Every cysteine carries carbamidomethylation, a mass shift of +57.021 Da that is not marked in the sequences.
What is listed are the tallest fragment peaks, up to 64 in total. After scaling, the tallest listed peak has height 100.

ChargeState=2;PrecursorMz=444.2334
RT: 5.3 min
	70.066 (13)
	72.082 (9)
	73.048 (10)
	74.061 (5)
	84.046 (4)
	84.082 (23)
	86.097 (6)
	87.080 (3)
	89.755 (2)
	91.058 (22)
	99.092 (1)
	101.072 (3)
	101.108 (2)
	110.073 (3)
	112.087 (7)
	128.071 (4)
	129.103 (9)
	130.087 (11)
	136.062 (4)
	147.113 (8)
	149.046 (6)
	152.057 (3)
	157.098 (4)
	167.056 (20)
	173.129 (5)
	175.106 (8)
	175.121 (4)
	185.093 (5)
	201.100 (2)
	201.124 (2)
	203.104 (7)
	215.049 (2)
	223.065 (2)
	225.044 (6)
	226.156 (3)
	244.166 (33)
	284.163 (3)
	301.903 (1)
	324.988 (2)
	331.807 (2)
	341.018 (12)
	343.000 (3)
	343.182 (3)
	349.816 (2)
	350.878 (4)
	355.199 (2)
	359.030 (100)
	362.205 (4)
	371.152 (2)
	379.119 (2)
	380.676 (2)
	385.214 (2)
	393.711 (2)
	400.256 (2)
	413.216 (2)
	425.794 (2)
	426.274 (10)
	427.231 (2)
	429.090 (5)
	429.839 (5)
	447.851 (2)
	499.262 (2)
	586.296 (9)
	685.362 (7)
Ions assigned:
72.08 immonium V
74.06 a1
84.08 immonium K-NH3
101.11 immonium K
110.07 immonium H
129.10 y1-H2O
130.09 y1-NH3
147.11 y1
175.11 a2
185.09 b2-H2O
203.10 b2
284.16 b3-H2O
343.18 y6++
362.21 y3
393.71 y7++
499.26 y4
586.30 y5
685.36 y6
Peptide: TTVSHNTK (99%)
Modified residues: none; Molecular formula: C36H62N12O14; Error: +1.6 ppm; Backbone bonds with an ion: 6 of 7; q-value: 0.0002; Organism: Homo sapiens; Measured neutral mass: 886.452 Da

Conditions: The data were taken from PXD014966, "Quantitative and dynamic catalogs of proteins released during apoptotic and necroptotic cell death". The sample derives from Homo sapiens. The study maps proteins released by human myeloid cells undergoing TNF-induced apoptosis or necroptosis using label-free proteomics in time-course experiments. These runs are total proteomes of cells treated with vehicle, a caspase inhibitor, or TNF plus a SMAC mimetic for 1 to 7 hours. The sample: time: 7 h; method: label-free. Digested with trypsin. Peptides were fragmented with HCD.